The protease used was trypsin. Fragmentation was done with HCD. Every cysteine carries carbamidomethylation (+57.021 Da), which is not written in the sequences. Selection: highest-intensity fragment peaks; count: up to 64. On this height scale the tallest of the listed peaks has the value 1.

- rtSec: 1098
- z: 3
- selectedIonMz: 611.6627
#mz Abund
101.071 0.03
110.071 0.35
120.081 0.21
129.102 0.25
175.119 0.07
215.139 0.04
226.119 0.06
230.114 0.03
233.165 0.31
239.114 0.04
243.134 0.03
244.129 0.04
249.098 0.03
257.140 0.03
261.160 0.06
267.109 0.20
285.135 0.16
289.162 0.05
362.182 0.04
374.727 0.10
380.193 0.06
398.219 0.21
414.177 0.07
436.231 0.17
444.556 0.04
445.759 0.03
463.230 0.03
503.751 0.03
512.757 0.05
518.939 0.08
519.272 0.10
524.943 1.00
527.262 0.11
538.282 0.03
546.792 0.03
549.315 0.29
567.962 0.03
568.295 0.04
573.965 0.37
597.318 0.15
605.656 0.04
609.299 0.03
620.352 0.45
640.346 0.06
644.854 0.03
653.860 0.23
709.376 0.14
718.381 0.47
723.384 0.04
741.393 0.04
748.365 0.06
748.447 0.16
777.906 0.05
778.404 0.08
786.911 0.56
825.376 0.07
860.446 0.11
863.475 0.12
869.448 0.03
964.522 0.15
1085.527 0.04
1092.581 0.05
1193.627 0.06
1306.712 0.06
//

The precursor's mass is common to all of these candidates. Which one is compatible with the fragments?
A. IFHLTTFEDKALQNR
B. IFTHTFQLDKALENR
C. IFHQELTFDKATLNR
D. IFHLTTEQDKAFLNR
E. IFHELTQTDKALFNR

E, i.e. IFHELTQTDKALFNR. Tally of matched b and y ions: 7 for A, 5 for B, 9 for C, 13 for D and 25 for E.

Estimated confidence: 99%
Fragment annotation:
| m/z | ion |
|---|---|
| 175.12 | y1 |
| 289.16 | y2 |
| 436.23 | y3 |
| 549.32 | y4 |
| 620.35 | y5 |
| 748.45 | y6 |
| 374.73 | y6++ |
| 863.48 | y7 |
| 964.52 | y8 |
| 1092.58 | y9 |
| 546.79 | y9++ |
| 1193.63 | y10 |
| 597.32 | y10++ |
| 1306.71 | y11 |
| 653.86 | y11++ |
| 718.38 | y12++ |
| 786.91 | y13++ |
| 524.94 | y13+++ |
| 860.45 | y14++ |
| 573.97 | y14+++ |
| 261.16 | b2 |
| 398.22 | b3 |
| 527.26 | b4 |
| 640.35 | b5 |
| 741.39 | b6 |
| 869.45 | b7 |
| 1085.53 | b9 |
| 538.28 | y9-NH3++ |
| 644.85 | y11-H2O++ |
| 709.38 | y12-H2O++ |
| 777.91 | y13-H2O++ |
| 778.40 | y13-NH3++ |
| 723.38 | b6-H2O |
| 233.17 | a2 |
| 605.66 | precursor-H2O+++ |
| 215.14 | int LT |
| 230.11 | int TQ |
| 239.11 | int HE-CO |
| 243.13 | int EL |
| 244.13 | int DK |
| 249.10 | int HE-H2O |
| 257.14 | int FH-CO |
| 267.11 | int HE |
| 285.14 | int FH |
| 362.18 | int HEL-H2O |
| 380.19 | int HEL |
| 414.18 | int FHE |
| 101.07 | Imm-Q |
| 110.07 | Imm-H |
| 120.08 | Imm-F |